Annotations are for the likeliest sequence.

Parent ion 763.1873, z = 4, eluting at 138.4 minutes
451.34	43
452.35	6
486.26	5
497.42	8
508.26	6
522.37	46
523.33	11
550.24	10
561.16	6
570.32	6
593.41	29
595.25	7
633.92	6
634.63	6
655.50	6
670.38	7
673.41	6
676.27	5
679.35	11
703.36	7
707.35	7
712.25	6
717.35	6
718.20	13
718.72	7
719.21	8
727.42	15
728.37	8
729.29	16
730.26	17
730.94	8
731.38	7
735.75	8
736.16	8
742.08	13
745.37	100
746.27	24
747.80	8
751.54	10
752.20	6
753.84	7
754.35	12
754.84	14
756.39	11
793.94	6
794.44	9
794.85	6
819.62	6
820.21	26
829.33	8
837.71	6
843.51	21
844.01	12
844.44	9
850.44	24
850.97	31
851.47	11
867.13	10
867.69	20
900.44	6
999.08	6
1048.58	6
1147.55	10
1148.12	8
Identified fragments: 451.34 y1; 522.37 y2; 593.41 y3; 756.39 y4; 679.35 b10²⁺; 730.26 b11²⁺; 794.44 b12²⁺; 850.97 b13²⁺; 1147.55 b20²⁺; 452.35 y1+i; 523.33 y2+i
Interpretation: [TMTpro]-HFVTISSPLATQIPQAVGAAYAAK[TMTpro]
How sure: probable, 90%
Competing matches: -
Modifications: a TMTpro tag on the N-terminus and a TMTpro tag on K24
Precursor error: -1.8 ppm
Explained intensity: 27%
Bonds covered: 8 of 23
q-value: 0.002
Source protein: 2-oxoisovalerate dehydrogenase subunit alpha, mitochondrial (BCKDHA, P12694)
Protein's organism: Homo sapiens
Residues whose order the peaks leave open: H1-A10, P14-A20

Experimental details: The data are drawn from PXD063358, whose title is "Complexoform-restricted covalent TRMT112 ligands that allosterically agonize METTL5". The analysed material came from Homo sapiens. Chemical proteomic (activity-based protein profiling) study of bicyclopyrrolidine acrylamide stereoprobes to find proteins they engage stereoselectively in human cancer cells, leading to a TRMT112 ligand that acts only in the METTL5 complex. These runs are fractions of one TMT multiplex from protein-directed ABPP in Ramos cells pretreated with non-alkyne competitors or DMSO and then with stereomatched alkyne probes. Experimental condition: strain: Ramos; material: cells; extract: streptavidin enrichment of probe-labelled proteins (protein-directed ABPP); method: TMT multiplex, MS3, Orbitrap; multiplexed conditions: DMSO or competitors FWG-1A, FWG-1B, FWG-2A, FWG-2B (50 µM, 3 h) followed by alkyne probes FWG-3A, FWG-3B, FWG-4A, FWG-4B (10 µM, 1 h); fraction: 03. Protease used: trypsin. Precursor fragmentation: CID. The fragment scans are low resolution (about ±0.5 m/z).